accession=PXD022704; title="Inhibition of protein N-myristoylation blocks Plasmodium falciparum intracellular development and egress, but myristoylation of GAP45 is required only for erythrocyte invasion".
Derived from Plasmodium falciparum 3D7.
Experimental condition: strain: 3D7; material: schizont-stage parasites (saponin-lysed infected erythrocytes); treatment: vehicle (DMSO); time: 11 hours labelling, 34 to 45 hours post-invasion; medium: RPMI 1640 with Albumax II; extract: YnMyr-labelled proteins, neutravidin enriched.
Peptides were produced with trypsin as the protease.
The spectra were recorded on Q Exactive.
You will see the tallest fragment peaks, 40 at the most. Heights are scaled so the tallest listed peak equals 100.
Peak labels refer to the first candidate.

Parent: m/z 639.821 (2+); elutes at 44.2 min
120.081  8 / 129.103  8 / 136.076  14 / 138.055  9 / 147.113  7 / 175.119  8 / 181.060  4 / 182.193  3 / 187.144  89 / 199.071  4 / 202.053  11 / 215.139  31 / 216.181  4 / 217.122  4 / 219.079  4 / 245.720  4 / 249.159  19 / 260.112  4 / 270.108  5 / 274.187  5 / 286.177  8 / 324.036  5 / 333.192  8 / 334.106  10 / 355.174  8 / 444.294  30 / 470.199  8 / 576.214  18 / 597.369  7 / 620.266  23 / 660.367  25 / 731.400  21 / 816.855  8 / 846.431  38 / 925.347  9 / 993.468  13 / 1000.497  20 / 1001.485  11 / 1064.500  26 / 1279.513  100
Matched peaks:
175.119 y1
187.144 a2
215.139 b2
219.079 internal AM[Oxidation]
274.187 y2
286.177 b3
334.106 internal AM[Oxidation]D
444.294 y4
660.367 y6
731.400 y7
846.431 y8
993.468 y9
1064.500 y10
Sequence: TIAM[Oxidation]DATDGLVR, secure
Modified residues: oxidation on M4; Elemental formula: C52H91N15O20S; Calculated monoisotopic mass: 1277.6286 Da; Intensity explained: 48%; Bond coverage: 8 of 11; Protein: ATP synthase subunit beta (PF3D7_1235700, Q8I0V2); Protein positions: 109-120; Precursor neutral mass: 1277.627 Da; Order not shown by the fragments: T1-I2, T7-D8, G9-L10